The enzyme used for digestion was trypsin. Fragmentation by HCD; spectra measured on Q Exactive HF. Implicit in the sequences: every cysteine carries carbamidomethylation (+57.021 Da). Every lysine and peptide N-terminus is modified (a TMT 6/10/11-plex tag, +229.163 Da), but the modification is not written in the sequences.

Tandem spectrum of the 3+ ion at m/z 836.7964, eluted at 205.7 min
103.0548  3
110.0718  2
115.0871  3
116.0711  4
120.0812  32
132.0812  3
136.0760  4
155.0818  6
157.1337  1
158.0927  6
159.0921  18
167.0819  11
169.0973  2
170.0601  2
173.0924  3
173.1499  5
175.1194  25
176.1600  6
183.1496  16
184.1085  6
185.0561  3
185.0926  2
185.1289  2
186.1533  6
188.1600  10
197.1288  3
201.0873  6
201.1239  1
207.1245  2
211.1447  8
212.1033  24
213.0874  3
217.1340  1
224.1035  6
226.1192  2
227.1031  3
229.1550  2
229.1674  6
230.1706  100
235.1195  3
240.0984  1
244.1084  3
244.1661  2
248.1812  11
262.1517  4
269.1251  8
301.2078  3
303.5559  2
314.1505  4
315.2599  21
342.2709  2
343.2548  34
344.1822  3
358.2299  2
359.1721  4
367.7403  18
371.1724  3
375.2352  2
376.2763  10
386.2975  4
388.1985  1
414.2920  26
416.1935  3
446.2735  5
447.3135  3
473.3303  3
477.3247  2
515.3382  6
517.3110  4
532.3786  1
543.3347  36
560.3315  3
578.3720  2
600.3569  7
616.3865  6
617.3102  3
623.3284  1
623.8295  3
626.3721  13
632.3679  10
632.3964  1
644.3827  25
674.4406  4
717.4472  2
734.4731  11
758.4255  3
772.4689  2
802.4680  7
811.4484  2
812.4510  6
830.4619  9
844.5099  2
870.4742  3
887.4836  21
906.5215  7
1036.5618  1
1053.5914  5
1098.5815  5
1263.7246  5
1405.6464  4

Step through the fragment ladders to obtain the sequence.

Precursor neutral mass is 2507.367 Da (m/z 836.7964, charge state 3+).

y ladder, read from the C-terminal end, beginning with water plus a proton (19.018):
y1 175.1194: +156.1016 = R
y2 532.3786: +357.2592 = K(+229.16)
y4 734.4731: +202.0945 = a gap that could be A + M, or T + T
y6 906.5215: +172.0484 = a gap that could be D + G
y7 1053.5914: +147.0699 = F
y9 1263.7246: +210.1332 = a gap that could be L/I + P
How far from the last y ion to MH+? 1244.65 = an open gap

b series, reading in from the N-terminus, initial value a proton (1.007):
b1 343.2548: +342.2475 = L/I with the terminal +229.16
b2 414.2920: +71.0372 = A
b3 543.3347: +129.0427 = E
b4 644.3827: +101.0480 = T
b5 830.4619: +186.0792 = W
b6 887.4836: +57.0217 = G
b8 1098.5815: +211.0979 = a gap that could be N + P

From b 1098.5815, y 1263.7246 and the neutral mass: 147.08 = F

Putting the steps together: LAETWG(211.0979 Da)F(210.1332 Da)F(172.0484 Da)(202.0945 Da)KR. This is not a full sequence. Leu and Ile weigh the same, so both are written L.

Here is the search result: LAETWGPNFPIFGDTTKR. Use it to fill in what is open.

211.0979: PN, 211.096 by calculation
210.1332: PI, 210.137 by calculation
172.0484: GD, 172.048 by calculation
202.0945: TT, 202.095 by calculation
The whole peptide comes to 2507.358 Da, against 2507.367 measured.

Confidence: 99%
Annotation: 175.1194 [y1]; 532.3786 [y2]; 734.4731 [y4]; 367.7403 [y4²⁺]; 906.5215 [y6]; 1053.5914 [y7]; 1263.7246 [y9]; 632.3679 [y9²⁺]; 811.4484 [y12²⁺]; 343.2548 [b1]; 414.2920 [b2]; 543.3347 [b3]; 644.3827 [b4]; 830.4619 [b5]; 887.4836 [b6]; 1098.5815 [b8]; 158.0927 [y1-NH3]; 717.4472 [y4-NH3]; 1036.5618 [y7-NH3]; 626.3721 [b4-H2O]; 812.4510 [b5-H2O]; 315.2599 [a1]; 386.2975 [a2]; 515.3382 [a3]; 616.3865 [a4]; 802.4680 [a5]; 155.0818 [int GP]; 173.0924 [int AE-CO]; 183.1496 [int PI-CO]; 184.1085 [int PN-CO]; 201.0873 [int AE]; 211.1447 [int PI]; 212.1033 [int PN]; 244.1084 [int WG]; 269.1251 [int GPN]; 359.1721 [int PNF]; 416.1935 [int GPNF]; 120.0812 [immonium F]; 159.0921 [immonium W]; 230.1706 [intact tag]
Likely also present: NEGSSEDGDDEAEVAAALAALSR [z=3] - 262.1517 [y2]; 375.2352 [y3]; 446.2735 [y4]; 517.3110 [y5]; 617.3102 [b4]; 772.4689 [y8]